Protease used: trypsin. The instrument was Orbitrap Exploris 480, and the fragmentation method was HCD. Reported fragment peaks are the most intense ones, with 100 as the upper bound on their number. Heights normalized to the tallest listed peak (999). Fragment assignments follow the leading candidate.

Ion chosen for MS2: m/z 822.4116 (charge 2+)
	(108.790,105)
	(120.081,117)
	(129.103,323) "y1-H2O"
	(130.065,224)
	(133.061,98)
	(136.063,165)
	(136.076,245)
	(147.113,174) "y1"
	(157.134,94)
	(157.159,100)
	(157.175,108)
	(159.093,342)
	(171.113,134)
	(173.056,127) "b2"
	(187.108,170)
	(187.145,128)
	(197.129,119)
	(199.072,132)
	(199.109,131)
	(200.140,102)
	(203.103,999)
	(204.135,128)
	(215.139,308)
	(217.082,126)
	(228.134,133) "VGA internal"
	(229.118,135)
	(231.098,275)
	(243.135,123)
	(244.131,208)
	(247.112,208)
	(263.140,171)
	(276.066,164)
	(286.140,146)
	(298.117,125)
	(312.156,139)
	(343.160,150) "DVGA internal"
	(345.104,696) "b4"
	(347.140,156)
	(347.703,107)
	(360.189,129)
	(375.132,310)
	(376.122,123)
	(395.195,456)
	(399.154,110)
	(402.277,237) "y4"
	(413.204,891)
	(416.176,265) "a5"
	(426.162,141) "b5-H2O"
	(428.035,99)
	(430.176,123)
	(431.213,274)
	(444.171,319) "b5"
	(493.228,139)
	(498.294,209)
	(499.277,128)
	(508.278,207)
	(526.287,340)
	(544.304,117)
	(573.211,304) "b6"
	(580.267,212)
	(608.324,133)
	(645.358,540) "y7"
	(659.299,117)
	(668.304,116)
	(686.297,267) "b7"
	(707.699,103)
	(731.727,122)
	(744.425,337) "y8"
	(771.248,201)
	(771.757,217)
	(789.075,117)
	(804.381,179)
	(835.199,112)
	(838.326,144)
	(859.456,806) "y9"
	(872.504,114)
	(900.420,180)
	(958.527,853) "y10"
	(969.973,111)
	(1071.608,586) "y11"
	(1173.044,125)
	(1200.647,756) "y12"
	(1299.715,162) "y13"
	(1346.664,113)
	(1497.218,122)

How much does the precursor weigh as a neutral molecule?
It is 1642.809 Da, since (m/z − 1.00728) × 2 gives that value.

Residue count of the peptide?
17 residues long.

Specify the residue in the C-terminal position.
Lysine, K.

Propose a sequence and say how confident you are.
DGGDVELVDVGADGVVK (99%)